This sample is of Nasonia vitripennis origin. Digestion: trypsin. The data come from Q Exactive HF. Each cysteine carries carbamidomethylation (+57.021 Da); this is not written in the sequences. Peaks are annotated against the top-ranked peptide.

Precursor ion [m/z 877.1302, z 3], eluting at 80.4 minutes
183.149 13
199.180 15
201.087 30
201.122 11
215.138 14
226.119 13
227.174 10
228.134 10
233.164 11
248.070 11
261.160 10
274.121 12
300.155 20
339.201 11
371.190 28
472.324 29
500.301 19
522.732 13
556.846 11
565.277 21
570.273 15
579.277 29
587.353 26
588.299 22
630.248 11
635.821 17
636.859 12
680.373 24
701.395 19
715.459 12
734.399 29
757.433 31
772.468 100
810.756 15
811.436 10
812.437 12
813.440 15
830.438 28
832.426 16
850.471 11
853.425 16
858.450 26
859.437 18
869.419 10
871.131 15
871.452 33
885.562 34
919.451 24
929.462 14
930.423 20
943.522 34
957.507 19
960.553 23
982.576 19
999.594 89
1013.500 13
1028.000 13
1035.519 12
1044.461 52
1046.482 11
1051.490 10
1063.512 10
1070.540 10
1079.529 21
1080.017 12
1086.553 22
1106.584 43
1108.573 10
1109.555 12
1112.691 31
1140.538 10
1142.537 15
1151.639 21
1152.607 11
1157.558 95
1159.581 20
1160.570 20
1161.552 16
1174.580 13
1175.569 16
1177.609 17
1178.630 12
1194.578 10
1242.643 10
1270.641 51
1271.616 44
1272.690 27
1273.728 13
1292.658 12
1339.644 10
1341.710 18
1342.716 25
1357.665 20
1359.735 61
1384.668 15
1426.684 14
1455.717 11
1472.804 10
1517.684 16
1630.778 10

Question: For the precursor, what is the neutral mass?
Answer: The m/z less the proton mass (1.00728), all multiplied by 3, is 2628.369 Da.

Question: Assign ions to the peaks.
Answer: y4 = 472.324, y5 +D = 587.353, y6 +K = 715.459, y7 +G = 772.468, y8 +L = 885.562, y9 +N = 999.594, y9 2+ = 500.301, y10 +I = 1112.691, y10 2+ = 556.846, y11 +C = 1272.690, y11 2+ = 636.859, y12 +S = 1359.735, y12 2+ = 680.373, y13 +L = 1472.804, y15 2+ +NL = 850.471, b2 +AE = 201.087, b8 = 930.423, b9 +N = 1044.461, b9 2+ = 522.732, b10 +L = 1157.558, b10 2+ = 579.277, b11 +L = 1270.641, b11 2+ = 635.821, b12 +S = 1357.665, b13 +C = 1517.684, b14 +I = 1630.778, b16 2+ +NL = 929.462, b19 2+ +GKD = 1079.529, y9-NH3 = 982.576, y12-H2O = 1341.710, y12-NH3 = 1342.716, b10-NH3 = 1140.538, b10-H2O 2+ = 570.273, b12-H2O = 1339.644, b18-NH3 2+ = 1013.500, b19-H2O 2+ = 1070.540, a11 = 1242.643, precursor-H2O 3+ = 871.131, precursor-NH3 3+ = 871.452, int LL-CO = 199.180, int LS = 201.122, int LL = 227.174, int NL = 228.134, int SC = 248.070, int CI = 274.121

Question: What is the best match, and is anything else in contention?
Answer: AEIDTREDNLLSCINLGKDLLAR
Probability: 0.90
Apparently also in the isolation window: EAFNNAYLELGGLGER (2+), giving y7 = 701.395, y8 = 830.438, y9 = 943.522, y10 = 1106.584